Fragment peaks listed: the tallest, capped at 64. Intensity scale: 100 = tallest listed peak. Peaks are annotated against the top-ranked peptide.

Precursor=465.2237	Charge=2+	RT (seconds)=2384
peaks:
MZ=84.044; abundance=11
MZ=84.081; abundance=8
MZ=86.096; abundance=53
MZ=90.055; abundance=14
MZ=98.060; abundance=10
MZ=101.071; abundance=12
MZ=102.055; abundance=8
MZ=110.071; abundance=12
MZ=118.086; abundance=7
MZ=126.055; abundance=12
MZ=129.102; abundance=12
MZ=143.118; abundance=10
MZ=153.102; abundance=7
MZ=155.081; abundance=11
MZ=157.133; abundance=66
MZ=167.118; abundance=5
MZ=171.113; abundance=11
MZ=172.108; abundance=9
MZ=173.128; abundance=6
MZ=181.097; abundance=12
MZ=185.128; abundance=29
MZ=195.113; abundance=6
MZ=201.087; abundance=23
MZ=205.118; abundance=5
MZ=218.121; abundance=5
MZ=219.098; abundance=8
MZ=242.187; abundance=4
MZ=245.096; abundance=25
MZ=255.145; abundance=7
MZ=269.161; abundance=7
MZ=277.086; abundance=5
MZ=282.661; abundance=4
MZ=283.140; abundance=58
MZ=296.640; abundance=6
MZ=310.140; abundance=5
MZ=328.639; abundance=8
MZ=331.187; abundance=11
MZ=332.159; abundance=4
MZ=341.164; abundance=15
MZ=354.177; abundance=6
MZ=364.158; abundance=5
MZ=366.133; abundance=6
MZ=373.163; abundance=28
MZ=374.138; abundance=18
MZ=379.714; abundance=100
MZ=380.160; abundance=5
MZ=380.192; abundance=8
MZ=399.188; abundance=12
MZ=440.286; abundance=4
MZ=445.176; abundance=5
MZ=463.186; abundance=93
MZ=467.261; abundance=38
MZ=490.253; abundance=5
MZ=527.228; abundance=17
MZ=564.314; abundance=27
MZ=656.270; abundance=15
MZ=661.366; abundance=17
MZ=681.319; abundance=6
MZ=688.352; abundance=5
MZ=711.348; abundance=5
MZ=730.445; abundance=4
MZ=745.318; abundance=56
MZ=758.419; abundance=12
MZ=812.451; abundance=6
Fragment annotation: imm(E-H2O) = 84.044; imm(L/I) = 86.096; y1 = 90.055; imm(Q) = 101.071; imm(E) = 102.055; int. PG = 155.081; a2 = 157.133; b2-H2O = 167.118; b2 = 185.128; y2-H2O = 201.087; y2 = 219.098; int. PM[+15.9949] = 245.096; int. M[+15.9949]E = 277.086; int. PGQ = 283.140; y3 = 366.133; int. PM[+15.9949]E = 374.138; int. PGQP = 380.192; y4-CH4SO = 399.188; y4-H2O = 445.176; y4 = 463.186; b5 = 467.261; int. PGQPM[+15.9949] = 527.228; b6 = 564.314; int. PGQPM[+15.9949]E = 656.270; y7-CH4SO = 681.319; b7 = 711.348; y7 = 745.318
Shortlist:
  ALPGQPM[+15.9949]EA: 99%
PTMs: oxidation on M7; Theoretical neutral mass: 928.4324 Da; Precursor mass error: +0.5 ppm; Cleavages seen: 5 of 8; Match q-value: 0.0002; Source protein: Amino acid transporter heavy chain SLC3A2 (SLC3A2, P08195); Order taken from the database: A1-L2, P3-Q5
Likely also present: KLPTPTSSV/2 at m/z 465.27, with y1 = 118.086; y2 = 205.118; b2 = 242.187; b4 = 440.286; y5 = 490.253; y7 = 688.352; b8 = 812.451

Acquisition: Biological source: Homo sapiens. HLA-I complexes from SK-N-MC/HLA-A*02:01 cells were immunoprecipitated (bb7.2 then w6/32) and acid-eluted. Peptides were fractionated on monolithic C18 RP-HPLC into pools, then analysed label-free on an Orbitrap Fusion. Conditions of this sample: run type: fraction series; strain: SK-N-MC expressing HLA-A*02:01; material: cells; health: Ewing sarcoma; treatment: interferon gamma; dose: 100 IU/mL; time: 24 h; extract: HLA class I peptides (bb7.2 immunoprecipitation); fraction: 3. The spectra come from peptides that were not subjected to protease digestion. Fragmentation: HCD; instrument: Orbitrap Fusion.